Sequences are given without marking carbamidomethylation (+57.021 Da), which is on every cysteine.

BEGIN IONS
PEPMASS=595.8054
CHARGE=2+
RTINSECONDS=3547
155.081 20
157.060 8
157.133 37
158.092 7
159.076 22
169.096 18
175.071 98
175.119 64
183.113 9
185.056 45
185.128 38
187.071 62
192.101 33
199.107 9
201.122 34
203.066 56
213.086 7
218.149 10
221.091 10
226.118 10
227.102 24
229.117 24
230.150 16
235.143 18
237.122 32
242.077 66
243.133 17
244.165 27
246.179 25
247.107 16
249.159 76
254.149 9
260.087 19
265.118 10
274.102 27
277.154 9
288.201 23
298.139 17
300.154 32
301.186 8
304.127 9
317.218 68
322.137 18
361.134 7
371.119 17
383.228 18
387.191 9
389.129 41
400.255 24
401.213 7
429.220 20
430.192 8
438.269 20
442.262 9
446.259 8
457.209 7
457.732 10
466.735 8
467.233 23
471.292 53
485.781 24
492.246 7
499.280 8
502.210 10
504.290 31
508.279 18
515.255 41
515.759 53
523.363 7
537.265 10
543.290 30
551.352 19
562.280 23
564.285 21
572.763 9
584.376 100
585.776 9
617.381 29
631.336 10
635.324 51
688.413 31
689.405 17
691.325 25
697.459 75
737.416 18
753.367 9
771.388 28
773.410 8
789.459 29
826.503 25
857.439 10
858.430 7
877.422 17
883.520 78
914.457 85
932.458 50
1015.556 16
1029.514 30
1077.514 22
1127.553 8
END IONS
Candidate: IYGPENAAEVK (90%)
Calculated monoisotopic mass: 1189.5979 Da
Precursor mass error: -1.4 ppm
Backbone bonds with an ion: 6 of 10
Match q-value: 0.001
Protein match: Peptidase, M23/M37 family (SPO3170, Q5LNN3)
Position in protein: 26-36
Stretches of unproven order: P4-E5, N6-A7, A8-E9, V10-K11
Labelled peaks: {"246.18": "y2+", "249.16": "a2+", "277.15": "b2+", "429.22": "y8++", "446.26": "y4+", "457.73": "y9++", "499.28": "y5-H2O+", "631.34": "y6+", "857.44": "y8+", "914.46": "y9+", "1077.51": "y10+"}
Further peaks fit a co-eluting peptide: YTGYVAPPPAEPHPER (3+, m/z 594.29): y1+ 175.12, b2+ 265.12, b3+ 322.14, y3+ 401.21, y5+ 635.32, y8+ 932.46, y9+ 1029.51

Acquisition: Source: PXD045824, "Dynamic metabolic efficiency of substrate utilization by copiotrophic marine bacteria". The study covers Alteromonas macleodii and Ruegeria pomeroyi DSS-3. Conditions of this sample: strain: DSS-3; material: cells; medium: acetate. The peptides come from proteins digested with trypsin. For these measurements the instrument was Orbitrap Fusion.